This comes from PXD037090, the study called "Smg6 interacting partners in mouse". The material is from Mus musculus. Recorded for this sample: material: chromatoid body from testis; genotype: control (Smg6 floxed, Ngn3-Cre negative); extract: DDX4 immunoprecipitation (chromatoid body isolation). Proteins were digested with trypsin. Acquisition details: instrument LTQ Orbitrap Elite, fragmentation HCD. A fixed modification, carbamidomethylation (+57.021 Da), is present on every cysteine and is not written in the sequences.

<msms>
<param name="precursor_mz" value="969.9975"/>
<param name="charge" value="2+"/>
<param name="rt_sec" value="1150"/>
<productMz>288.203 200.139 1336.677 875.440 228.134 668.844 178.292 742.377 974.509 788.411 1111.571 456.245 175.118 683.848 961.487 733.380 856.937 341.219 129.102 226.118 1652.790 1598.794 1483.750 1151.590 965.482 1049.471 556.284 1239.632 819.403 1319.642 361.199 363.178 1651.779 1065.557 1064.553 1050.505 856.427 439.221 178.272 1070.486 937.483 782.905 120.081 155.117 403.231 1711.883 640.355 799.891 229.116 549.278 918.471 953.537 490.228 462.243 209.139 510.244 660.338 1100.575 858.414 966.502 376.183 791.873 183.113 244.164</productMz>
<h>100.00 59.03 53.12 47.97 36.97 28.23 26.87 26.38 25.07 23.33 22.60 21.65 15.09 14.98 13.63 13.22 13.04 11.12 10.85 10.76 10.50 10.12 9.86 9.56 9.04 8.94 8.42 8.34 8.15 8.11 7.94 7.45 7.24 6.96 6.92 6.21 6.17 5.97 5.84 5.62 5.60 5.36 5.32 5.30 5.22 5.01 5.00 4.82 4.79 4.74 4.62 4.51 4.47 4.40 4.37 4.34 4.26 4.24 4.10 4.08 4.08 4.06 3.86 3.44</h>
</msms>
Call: NILDFPQHVSPCKDIR (99%)
Formula: C85H135N25O25S
Calculated mass: 1937.9782 Da
Share of listed intensity explained: 79%
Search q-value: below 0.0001
Protein match: Thimet oligopeptidase (Thop1, Q8C1A5)
Residues whose order the peaks leave open: N1-I2, P11-K13
Explained peaks:
175.12 → y1
288.20 → y2
403.23 → y3
788.41 → y6
875.44 → y7
974.51 → y8
1111.57 → y9
556.28 → y9^2
1239.63 → y10
1336.68 → y11
668.84 → y11^2
1483.75 → y12
742.38 → y12^2
1598.79 → y13
799.89 → y13^2
856.43 → y14^2
228.13 → b2
341.22 → b3
456.25 → b4
965.48 → b8
1064.55 → b9
1151.59 → b10
1651.78 → b14
858.41 → y7-NH3
1319.64 → y11-NH3
660.34 → y11-NH3^2
733.38 → y12-H2O^2
439.22 → b4-NH3
200.14 → a2
961.49 → precursor-NH3^2
226.12 → int(PQ)
229.12 → int(LD)
363.18 → int(PQH)
462.24 → int(PQHV)
510.24 → int(FPQH)
549.28 → int(PQHVS)
120.08 → F immonium
1065.56 → b9 iso1
1652.79 → b14 iso1